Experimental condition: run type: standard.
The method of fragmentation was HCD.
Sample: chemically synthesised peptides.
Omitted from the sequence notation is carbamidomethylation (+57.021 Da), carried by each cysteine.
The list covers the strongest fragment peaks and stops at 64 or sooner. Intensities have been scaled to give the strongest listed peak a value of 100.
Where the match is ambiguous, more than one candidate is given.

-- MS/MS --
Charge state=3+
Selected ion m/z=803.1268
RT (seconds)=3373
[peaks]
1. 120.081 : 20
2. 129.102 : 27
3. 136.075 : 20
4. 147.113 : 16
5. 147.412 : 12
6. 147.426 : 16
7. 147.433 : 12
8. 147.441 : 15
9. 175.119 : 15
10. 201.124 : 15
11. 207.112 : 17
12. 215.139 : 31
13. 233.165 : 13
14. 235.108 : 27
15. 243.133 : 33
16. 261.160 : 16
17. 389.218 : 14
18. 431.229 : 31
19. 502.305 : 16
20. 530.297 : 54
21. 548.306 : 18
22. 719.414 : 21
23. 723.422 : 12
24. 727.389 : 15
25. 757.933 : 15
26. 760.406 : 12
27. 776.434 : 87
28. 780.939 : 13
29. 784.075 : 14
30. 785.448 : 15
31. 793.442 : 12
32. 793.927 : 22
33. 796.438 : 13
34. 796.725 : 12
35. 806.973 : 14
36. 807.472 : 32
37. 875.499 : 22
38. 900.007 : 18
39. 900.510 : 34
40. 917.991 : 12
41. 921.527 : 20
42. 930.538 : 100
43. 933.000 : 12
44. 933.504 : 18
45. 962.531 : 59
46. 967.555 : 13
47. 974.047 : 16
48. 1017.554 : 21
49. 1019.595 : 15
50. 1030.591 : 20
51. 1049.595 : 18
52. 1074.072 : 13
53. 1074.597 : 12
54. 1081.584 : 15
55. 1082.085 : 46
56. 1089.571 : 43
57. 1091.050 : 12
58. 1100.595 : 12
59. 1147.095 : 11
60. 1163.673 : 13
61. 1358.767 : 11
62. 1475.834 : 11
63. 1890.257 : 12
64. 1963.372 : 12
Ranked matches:
1. SFLTVPYKLPVSLSVGSCVIIK - probable
PTMs: only the fixed ones | Intensity explained: 55% | Cleavages seen: 10 of 21
Assigned peaks: y17++ = 930.538, y7 = 776.434, y9 = 962.531, b5-H2O = 530.297, b15-H2O++ = 807.472, internal LT = 215.139, b4-H2O = 431.229, y1-H2O = 129.102, b2 = 235.108, y8 = 875.499, y6 = 719.414, y17-H2O++ = 921.527, y19++ = 1030.591, imm. Y = 136.075, imm. F = 120.081, b9 = 1049.595, b5 = 548.306, a2 = 207.112, y1 = 147.113, internal FL = 261.160, internal TV = 201.124, b14-H2O++ = 757.933, internal PYK = 389.218, internal FL-CO = 233.165, b20++ = 1074.597, b13++ = 723.422, y13 = 1358.767